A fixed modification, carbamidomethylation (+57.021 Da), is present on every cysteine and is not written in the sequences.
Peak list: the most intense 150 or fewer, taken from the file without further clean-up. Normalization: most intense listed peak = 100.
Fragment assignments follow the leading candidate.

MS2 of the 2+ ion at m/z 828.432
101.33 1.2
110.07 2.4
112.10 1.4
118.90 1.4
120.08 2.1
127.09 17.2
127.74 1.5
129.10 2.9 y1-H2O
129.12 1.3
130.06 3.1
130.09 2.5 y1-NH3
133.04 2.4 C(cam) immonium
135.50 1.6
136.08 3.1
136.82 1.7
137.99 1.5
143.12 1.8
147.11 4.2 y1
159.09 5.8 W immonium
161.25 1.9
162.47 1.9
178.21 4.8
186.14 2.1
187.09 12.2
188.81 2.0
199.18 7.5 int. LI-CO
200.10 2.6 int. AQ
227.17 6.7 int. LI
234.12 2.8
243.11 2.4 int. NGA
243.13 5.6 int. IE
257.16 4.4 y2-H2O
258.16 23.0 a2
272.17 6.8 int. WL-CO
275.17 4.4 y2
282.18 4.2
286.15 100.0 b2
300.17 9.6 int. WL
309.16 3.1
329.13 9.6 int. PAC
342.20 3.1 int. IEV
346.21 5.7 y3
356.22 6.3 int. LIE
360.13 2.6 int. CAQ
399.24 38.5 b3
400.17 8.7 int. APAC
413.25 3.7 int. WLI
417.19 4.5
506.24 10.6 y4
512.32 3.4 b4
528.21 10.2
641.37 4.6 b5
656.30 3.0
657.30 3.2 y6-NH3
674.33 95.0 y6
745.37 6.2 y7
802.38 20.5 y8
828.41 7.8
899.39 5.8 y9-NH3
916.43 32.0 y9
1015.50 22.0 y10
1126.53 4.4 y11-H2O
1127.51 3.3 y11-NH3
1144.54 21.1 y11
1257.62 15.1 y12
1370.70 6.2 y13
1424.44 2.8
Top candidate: VWLIEVNGAPACAQK (99%)
Elemental formula: C74H118N20O21S | Theoretical neutral mass: 1654.8501 Da | Intensity explained: 83% | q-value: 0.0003

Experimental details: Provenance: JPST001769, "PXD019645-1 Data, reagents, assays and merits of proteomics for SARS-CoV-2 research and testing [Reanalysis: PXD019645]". The sample was digested using trypsin. The data come from Orbitrap Fusion Lumos.